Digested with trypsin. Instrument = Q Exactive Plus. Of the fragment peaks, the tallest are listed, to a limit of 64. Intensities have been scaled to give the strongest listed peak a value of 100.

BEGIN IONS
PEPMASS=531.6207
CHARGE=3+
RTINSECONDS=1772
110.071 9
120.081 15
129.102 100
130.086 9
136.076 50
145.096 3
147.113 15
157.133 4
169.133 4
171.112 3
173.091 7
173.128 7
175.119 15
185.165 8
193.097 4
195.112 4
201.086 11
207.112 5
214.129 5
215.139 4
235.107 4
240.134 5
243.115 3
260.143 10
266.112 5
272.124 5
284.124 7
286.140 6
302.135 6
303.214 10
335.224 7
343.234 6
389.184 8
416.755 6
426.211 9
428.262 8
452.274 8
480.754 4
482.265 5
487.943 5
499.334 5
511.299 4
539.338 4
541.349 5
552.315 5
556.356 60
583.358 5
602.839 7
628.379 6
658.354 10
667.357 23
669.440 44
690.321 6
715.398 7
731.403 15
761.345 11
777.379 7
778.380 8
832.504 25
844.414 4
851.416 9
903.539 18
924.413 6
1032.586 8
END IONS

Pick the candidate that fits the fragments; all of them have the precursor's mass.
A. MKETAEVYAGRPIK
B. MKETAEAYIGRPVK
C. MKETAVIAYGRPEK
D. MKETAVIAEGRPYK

B, peptide MKETAEAYIGRPVK. Matched b and y fragment ions: 11 for A, 20 for B, 8 for C and 8 for D.

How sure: 99%
Identified fragments:
m/z 129.102: y1-18
m/z 556.356: y5
m/z 136.076: immonium Y
m/z 669.440: y6
m/z 832.504: y7
m/z 667.357: y12^2
m/z 903.539: y8
m/z 731.403: y13^2
m/z 147.113: y1
m/z 761.345: b7
m/z 201.086: internal AE
m/z 260.143: b2
m/z 658.354: y12-18^2
m/z 130.086: y1-17
m/z 1032.586: y9
m/z 452.274: y8^2
m/z 389.184: b3
m/z 284.124: internal ETA-18
m/z 602.839: y11^2
m/z 173.091: internal TA
m/z 335.224: y6^2
m/z 302.135: internal ETA
m/z 690.321: b6
m/z 924.413: b8
m/z 343.234: y3
m/z 416.755: y7^2
m/z 487.943: y13^3
m/z 214.129: internal GR
m/z 207.112: internal AY-28
m/z 272.124: internal AEA
m/z 499.334: y4
m/z 552.315: y10^2
m/z 235.107: internal AY
m/z 243.115: b2-17
m/z 171.112: internal IG
m/z 145.096: internal TA-28